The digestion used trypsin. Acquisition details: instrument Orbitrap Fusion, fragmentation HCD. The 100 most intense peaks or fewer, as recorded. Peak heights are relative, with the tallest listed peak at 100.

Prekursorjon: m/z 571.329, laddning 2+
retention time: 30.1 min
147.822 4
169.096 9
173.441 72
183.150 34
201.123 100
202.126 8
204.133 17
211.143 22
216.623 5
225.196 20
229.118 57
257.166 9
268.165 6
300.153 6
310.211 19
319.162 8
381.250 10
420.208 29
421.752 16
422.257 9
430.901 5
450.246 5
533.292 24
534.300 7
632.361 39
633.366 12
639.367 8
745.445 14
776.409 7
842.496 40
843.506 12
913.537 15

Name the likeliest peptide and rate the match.
DIAPIVLTDGK
Reliability: very strong
Next best: none close

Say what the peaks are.
169.096: internal AP, 183.150: internal PI-CO, 201.123: a2, 202.126: a2+i, 204.133: y2, 211.143: internal PI, 229.118: b2, 300.153: b3, 310.211: internal PIV, 319.162: y3, 381.250: internal APIV, 420.208: y4, 421.752: y8²⁺, 422.257: y8²⁺+i, 533.292: y5, 534.300: y5+i, 632.361: y6, 633.366: y6+i, 639.367: internal PIVLTD, 745.445: y7, 842.496: y8, 843.506: y8+i, 913.537: y9